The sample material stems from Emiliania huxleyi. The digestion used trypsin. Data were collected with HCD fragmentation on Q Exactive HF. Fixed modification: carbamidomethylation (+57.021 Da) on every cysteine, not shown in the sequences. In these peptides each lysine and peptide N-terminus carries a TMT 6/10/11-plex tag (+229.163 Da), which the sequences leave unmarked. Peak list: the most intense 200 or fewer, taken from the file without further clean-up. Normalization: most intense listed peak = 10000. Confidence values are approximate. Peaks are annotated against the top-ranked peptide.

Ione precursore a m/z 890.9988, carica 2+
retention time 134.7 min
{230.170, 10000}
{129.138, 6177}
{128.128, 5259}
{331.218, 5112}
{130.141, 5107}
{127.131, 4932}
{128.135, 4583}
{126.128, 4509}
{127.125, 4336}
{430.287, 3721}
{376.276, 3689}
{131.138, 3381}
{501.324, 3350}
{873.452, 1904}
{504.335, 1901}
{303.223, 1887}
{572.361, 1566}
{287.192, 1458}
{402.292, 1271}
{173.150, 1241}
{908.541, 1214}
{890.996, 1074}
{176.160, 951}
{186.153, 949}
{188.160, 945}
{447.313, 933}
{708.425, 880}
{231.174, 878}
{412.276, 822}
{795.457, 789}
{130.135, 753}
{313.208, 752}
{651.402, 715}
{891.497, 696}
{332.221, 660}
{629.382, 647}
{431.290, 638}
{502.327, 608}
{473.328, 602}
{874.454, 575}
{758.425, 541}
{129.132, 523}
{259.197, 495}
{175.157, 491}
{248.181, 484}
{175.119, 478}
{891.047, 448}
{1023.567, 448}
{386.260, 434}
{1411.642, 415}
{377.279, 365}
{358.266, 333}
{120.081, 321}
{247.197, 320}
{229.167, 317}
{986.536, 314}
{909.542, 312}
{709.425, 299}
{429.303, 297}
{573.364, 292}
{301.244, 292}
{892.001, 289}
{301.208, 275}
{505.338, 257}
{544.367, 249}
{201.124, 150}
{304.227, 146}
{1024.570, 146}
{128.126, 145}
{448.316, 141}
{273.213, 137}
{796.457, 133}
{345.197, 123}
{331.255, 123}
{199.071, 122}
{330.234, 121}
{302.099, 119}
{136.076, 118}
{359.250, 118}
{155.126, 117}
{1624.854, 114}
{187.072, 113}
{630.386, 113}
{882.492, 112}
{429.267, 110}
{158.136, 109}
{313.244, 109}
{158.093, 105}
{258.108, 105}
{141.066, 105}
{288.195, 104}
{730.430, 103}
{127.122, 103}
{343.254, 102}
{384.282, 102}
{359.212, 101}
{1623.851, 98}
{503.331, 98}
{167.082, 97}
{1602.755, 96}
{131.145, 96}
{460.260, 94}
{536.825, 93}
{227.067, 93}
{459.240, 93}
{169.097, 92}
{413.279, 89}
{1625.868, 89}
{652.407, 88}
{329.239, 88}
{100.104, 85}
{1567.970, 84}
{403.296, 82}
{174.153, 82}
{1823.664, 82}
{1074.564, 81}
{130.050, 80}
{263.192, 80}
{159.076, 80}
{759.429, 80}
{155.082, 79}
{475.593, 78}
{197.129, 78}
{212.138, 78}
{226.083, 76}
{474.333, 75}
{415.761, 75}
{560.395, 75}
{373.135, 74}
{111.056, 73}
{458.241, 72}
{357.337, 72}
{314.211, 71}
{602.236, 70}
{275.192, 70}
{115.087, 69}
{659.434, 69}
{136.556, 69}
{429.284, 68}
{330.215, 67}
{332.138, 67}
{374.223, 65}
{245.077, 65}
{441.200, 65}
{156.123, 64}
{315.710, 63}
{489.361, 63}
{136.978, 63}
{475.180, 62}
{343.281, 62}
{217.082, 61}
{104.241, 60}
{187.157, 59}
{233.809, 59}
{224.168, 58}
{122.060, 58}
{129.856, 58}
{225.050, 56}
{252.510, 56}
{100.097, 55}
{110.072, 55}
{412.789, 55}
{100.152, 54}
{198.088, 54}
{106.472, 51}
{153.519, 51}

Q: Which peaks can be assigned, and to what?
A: 120.081 [imm(F)] | 126.128 [reporter ion] | 127.122 [reporter ion] | 127.125 [reporter ion] | 127.131 [reporter ion] | 128.126 [reporter ion] | 128.128 [reporter ion] | 128.135 [reporter ion] | 129.132 [reporter ion] | 129.138 [reporter ion] | 130.135 [reporter ion] | 130.141 [reporter ion] | 131.138 [reporter ion] | 131.145 [reporter ion] | 159.076 [internal-GE-CO] | 187.072 [internal-GE] | 201.124 [internal-LS] | 217.082 [internal-ED-CO] | 227.067 [internal-ED-H2O] | 230.170 [intact tag] | 231.174 [intact tag isotope] | 245.077 [internal-ED] | 258.108 [internal-AGE] | 302.099 [internal-GED] | 303.223 [a1] | 304.227 [a1 isotope] | 331.218 [b1] | 332.221 [b1 isotope] | 358.266 [y1-H2O] | 359.250 [y1-NH3] | 373.135 [internal-AGED] | 376.276 [y1] | 377.279 [y1 isotope] | 402.292 [a2] | 403.296 [a2 isotope] | 412.276 [b2-H2O] | 413.279 [b2-H2O isotope] | 429.303 [y2-H2O] | 430.287 [b2] | 431.290 [b2 isotope] | 447.313 [y2] | 448.316 [y2 isotope] | 473.328 [a3] | 474.333 [a3 isotope] | 501.324 [b3] | 502.327 [b3 isotope] | 503.331 [b3 2nd isotope] | 504.335 [y3] | 505.338 [y3 isotope] | 544.367 [a4] | 572.361 [b4] | 573.364 [b4 isotope] | 629.382 [b5] | 630.386 [b5 isotope] | 651.402 [y4] | 652.407 [y4 isotope] | 708.425 [y5] | 709.425 [y5 isotope] | 730.430 [a6] | 758.425 [b6] | 759.429 [b6 isotope] | 795.457 [y6] | 796.457 [y6 isotope] | 873.452 [b7] | 874.454 [b7 isotope] | 890.996 [precursor++] | 891.497 [precursor++ isotope] | 892.001 [precursor++ 2nd isotope] | 908.541 [y7] | 909.542 [y7 isotope] | 986.536 [b8] | 1023.567 [y8] | 1024.570 [y8 isotope]

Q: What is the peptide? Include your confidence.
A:
  TVAAGEDLSGFGAK (99%)

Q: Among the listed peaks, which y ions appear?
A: y1, y2, y3, y4, y5, y6, y7 and y8.

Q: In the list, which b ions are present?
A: b1, b2, b3, b4, b5, b6, b7 and b8.

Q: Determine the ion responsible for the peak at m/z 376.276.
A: What appears at m/z 376.276 is y1, namely the last residue (K), charge 1+.